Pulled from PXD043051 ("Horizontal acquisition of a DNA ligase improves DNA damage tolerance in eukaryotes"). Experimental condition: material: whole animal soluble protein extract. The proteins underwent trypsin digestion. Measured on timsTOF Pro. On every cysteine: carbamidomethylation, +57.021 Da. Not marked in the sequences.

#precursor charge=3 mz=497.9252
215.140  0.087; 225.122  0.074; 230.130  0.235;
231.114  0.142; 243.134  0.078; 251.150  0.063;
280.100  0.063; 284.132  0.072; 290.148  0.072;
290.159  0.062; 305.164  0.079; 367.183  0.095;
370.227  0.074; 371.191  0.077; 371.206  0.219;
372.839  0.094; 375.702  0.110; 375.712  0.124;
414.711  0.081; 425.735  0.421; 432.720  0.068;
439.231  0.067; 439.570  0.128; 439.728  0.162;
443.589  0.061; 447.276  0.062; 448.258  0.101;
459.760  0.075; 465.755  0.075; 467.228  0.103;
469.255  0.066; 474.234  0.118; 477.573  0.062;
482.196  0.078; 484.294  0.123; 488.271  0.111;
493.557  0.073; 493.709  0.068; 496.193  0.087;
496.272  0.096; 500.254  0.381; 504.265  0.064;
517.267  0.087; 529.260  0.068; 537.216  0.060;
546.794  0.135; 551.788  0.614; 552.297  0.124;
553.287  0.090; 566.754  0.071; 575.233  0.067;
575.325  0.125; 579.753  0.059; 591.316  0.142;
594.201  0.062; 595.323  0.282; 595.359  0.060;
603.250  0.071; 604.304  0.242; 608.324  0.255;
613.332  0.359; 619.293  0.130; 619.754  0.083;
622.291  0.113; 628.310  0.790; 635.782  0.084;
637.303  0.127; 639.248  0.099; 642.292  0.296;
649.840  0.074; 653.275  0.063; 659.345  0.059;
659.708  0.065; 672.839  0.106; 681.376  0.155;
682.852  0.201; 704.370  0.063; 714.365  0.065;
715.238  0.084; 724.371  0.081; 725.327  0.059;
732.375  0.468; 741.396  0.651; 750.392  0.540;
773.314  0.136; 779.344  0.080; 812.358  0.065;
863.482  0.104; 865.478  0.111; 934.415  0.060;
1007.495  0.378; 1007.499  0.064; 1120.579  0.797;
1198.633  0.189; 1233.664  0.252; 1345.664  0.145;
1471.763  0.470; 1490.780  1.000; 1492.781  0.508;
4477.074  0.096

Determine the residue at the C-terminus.
K, that is, lysine.

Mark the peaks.
1120.579 (y9); 551.788 (y9-H2O²⁺); 750.392 (y6); 732.375 (y6-H2O); 613.332 (y5); 595.323 (y5-H2O); 608.324 (y10-H2O²⁺); 1233.664 (y10); 371.206 (y3); 1345.664 (b11); 231.114 (a2); 484.294 (y4); 375.702 (y6²⁺); 863.482 (y7); 467.228 (int HELS); 496.272 (y8²⁺); 367.183 (y6-NH3²⁺); 724.371 (b6-H2O)

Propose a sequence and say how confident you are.
[Gln->pyro-Glu]-QFLEQLHELSHK
Reliability: very strong, 99%

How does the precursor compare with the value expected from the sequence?
m/z (calc) = 497.9245; error = +1.3 ppm.

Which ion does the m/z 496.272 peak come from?
The ion observed at m/z 496.272 is y8²⁺. It represents the last 8 residues (QLHELSHK), charge 2+.

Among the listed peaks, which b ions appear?
b11.

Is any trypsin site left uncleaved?
Zero.